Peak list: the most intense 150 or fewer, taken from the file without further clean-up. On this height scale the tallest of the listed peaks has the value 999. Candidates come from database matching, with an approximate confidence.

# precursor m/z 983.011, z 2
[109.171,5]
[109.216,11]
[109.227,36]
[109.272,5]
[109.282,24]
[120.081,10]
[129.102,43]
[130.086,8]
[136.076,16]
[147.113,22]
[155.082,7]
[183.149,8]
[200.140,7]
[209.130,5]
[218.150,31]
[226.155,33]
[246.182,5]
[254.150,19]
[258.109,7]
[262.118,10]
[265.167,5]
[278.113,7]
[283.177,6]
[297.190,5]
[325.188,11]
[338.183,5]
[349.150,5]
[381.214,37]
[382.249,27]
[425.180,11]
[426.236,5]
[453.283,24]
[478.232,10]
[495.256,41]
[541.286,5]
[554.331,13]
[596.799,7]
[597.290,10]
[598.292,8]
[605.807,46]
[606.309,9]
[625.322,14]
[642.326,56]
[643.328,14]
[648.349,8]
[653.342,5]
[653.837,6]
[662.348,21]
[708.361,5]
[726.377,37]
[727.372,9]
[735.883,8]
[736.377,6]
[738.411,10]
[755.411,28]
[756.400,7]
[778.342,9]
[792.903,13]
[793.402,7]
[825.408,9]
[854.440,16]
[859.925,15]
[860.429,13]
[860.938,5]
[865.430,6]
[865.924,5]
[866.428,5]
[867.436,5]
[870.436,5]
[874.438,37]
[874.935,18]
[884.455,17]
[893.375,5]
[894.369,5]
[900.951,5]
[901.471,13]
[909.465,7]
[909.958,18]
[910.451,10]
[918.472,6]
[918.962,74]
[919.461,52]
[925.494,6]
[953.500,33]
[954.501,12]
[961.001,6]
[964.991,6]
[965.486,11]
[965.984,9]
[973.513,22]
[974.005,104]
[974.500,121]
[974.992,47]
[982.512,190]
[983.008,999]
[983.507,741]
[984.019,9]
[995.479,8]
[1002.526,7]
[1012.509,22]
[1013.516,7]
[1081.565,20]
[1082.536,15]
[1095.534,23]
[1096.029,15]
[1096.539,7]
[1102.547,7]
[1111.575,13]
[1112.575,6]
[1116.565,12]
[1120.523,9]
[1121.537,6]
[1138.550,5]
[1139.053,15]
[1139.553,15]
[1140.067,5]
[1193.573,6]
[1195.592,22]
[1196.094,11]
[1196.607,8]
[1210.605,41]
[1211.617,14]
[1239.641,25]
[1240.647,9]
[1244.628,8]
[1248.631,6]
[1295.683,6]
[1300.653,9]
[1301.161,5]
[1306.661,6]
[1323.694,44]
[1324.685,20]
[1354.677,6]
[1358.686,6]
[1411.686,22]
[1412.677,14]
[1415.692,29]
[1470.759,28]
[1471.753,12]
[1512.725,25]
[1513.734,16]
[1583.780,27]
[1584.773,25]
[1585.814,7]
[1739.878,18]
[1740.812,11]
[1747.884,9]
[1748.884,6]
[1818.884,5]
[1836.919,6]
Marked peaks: 147.113: y1, 218.150: y2, 381.214: y3, 495.256: y4, 642.326: y5, 755.411: y6, 884.455: y7, 1012.509: y8, 1111.575: y9, 1239.641: y10, 1354.677: y11, 1411.686: y12, 1512.725: y13, 1583.780: y14, 1739.878: y16, 870.436: y16++, 1836.919: y17, 918.962: y17++, 226.155: b2, 283.177: b3, 382.249: b4, 453.283: b5, 554.331: b6, 726.377: b8, 854.440: b9, 953.500: b10, 1081.565: b11, 541.286: b11++, 1210.605: b12, 605.807: b12++, 1323.694: b13, 662.348: b13++, 1470.759: b14, 735.883: b14++, 792.903: b15++, 1747.884: b16, 874.438: b16++, 1818.884: b17, 909.958: b17++, 129.102: y1-H2O, 130.086: y1-NH3, 200.140: y2-H2O, 478.232: y4-NH3, 867.436: y7-NH3, 995.479: y8-NH3, 209.130: b2-NH3, 265.167: b3-H2O, 708.361: b8-H2O, 1193.573: b12-NH3, 596.799: b12-H2O++, 597.290: b12-NH3++, 1306.661: b13-NH3, 653.342: b13-H2O++, 653.837: b13-NH3++, 865.430: b16-H2O++, 900.951: b17-H2O++, 974.005: prec-H2O++, 983.008: prec++, 155.082: PG internal, 254.150: PGV internal, 258.109: QE internal, 262.118: FN internal, 278.113: NY internal, 325.188: PGVA internal, 349.150: NYA internal, 425.180: FNY internal, 426.236: PGVAT internal, 120.081: F immonium, 136.076: Y immonium, 606.309: b12++ 13C, 643.328: y5 13C, 793.402: b15++ 13C, 865.924: b16-H2O++ 13C, 866.428: b16-H2O++ 13C2, 874.935: b16++ 13C, 919.461: y17++ 13C, 954.501: b10 13C, 974.500: prec-H2O++ 13C, 983.507: prec++ 13C, 1013.516: y8 13C, 1112.575: y9 13C, 1211.617: b12 13C, 1240.647: y10 13C, 1412.677: y12 13C, 1471.753: b14 13C, 1513.734: y13 13C, 1584.773: y14 13C, 1748.884: b16 13C
Suggested sequence: KPGVATGDQVQEIFNYAK (confidence 99%)
Modified residues: none | Calculated monoisotopic mass: 1964.0003 Da | Matched intensity: 80% | Bonds covered: 17 of 17 | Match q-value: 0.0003 | Protein's organism: Cellulophaga lytica | Precursor neutral mass: 1964.007 Da | Termini: one end was not made by the enzyme | Order not fixed by the main ion series: none

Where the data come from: The study's record names Cellulophaga lytica and Pseudosulfitobacter pseudonitzschiae. Experimental condition: material: cells from agar colonies; medium: RMAR agar (1.2% agar). Cleavage enzyme: trypsin. Fragmentation was carried out by HCD, with Orbitrap Exploris 480 as the instrument.